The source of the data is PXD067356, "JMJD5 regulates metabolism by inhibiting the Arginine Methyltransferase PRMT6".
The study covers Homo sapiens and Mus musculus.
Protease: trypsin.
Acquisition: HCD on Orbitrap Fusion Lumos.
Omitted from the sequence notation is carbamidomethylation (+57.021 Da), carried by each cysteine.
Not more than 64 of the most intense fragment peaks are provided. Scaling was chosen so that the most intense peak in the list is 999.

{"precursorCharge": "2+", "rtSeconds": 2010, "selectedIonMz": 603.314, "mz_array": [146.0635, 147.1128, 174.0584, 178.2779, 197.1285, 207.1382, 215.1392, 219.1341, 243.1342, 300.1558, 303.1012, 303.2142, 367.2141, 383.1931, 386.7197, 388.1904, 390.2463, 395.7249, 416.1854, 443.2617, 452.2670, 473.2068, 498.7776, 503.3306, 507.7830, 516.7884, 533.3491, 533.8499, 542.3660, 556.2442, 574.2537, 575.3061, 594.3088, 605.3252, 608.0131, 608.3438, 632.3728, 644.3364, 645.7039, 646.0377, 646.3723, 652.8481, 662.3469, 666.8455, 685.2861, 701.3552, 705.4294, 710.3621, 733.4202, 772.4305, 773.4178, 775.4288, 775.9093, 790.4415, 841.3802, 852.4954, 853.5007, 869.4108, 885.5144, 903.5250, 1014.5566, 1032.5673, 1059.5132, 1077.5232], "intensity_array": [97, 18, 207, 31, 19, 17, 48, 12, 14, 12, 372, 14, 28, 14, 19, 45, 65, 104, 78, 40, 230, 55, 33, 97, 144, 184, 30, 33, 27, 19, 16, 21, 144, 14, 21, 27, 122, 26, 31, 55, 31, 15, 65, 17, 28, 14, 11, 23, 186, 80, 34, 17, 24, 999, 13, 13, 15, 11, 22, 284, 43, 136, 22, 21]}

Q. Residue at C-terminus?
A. Lysine, i.e. K.

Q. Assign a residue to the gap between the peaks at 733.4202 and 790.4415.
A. Between the peaks lies a gap of 57.0213, matching glycine (G), for which the residue mass is 57.0215.

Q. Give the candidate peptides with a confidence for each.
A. [Acetyl]-MEIGTEISRK, very high

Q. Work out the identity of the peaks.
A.
a1: 146.0635
y1: 147.1128
b1: 174.0584
int EI-CO: 215.1392
int EI: 243.1342
int EIG: 300.1558
b2: 303.1012
y2: 303.2142
y6²⁺: 367.2141
y7-H2O²⁺: 386.7197
a3: 388.1904
y3: 390.2463
y7²⁺: 395.7249
b3: 416.1854
y8-H2O²⁺: 443.2617
y8²⁺: 452.2670
b4: 473.2068
y4: 503.3306
y9-H2O²⁺: 507.7830
y9²⁺: 516.7884
b5-H2O: 556.2442
b5: 574.2537
precursor-H2O²⁺: 594.3088
y5: 632.3728
b6-H2O: 685.2861
y6: 733.4202
y7-H2O: 772.4305
y7-NH3: 773.4178
y7: 790.4415
y8-H2O: 885.5144
y8: 903.5250
y9-H2O: 1014.5566
y9: 1032.5673
b9: 1059.5132
Probably co-isolated: SNTHISNSLFYPLGKK (3+), giving y5 542.3660, y6 705.4294, b8 841.3802, y7 852.4954